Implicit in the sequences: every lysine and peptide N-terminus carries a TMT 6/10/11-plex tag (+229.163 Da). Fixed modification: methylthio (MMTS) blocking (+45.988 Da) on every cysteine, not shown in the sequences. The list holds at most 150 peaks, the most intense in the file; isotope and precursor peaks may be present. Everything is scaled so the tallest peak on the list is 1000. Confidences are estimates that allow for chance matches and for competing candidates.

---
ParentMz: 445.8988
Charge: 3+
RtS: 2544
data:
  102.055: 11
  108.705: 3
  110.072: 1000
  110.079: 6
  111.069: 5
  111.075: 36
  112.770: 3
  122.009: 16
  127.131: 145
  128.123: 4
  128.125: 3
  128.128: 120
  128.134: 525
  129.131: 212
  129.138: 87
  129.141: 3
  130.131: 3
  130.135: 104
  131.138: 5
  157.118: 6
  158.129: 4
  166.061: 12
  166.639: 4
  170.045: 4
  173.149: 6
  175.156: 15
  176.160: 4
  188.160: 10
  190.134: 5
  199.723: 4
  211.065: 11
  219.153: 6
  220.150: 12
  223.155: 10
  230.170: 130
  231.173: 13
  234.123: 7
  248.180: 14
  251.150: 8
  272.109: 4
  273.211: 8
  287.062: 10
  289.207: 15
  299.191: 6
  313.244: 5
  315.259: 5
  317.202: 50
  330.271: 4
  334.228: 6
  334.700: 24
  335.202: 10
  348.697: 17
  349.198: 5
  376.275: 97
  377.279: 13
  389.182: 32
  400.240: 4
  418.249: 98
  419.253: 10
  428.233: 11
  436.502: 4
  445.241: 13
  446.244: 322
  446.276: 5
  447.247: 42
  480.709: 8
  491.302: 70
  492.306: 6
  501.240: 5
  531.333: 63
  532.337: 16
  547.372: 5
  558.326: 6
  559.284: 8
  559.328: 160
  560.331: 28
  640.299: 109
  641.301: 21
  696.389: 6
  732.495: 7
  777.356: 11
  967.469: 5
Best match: SELHCDK (confidence 0.99)
Mods: only the fixed ones; Theoretical neutral mass: 1334.6728 Da; Explained intensity: 83%; Observed mass: 1334.675 Da; Residues whose order the peaks leave open: E2-L3
Ions assigned:
- Imm-E, 102.055
- Imm-H, 110.072
- Imm-H M+1, 111.075
- reporter ion, 127.131
- reporter ion, 128.123
- reporter ion, 128.125
- reporter ion, 128.128
- reporter ion, 128.134
- reporter ion, 129.131
- reporter ion, 129.138
- reporter ion, 129.141
- reporter ion, 130.131
- reporter ion, 130.135
- reporter ion, 131.138
- internal-LH-28, 223.155
- tag ion, 230.170
- tag ion M+1, 231.173
- internal-LH, 251.150
- internal-HC, 287.062
- a1, 289.207
- b1, 317.202
- b4(2+), 348.697
- b4(2+) M+1, 349.198
- y1, 376.275
- y1 M+1, 377.279
- y4(2+), 389.182
- a2, 418.249
- a2 M+1, 419.253
- b2-18, 428.233
- b6(2+), 480.709
- y2, 491.302
- y2 M+1, 492.306
- y6-18(2+), 501.240
- a3, 531.333
- a3 M+1, 532.337
- b3, 559.328
- b3 M+1, 560.331
- y3, 640.299
- y3 M+1, 641.301
- b4, 696.389
- y4, 777.356

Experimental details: The sample analysed here came from Oryctolagus cuniculus. The sample: strain: New Zealand White; material: left ventricular myocardium; tmt channels: daunorubicin-treated and saline control, 3 animals each. The proteins were cleaved with trypsin. Instrument: Q Exactive (fragmentation by HCD).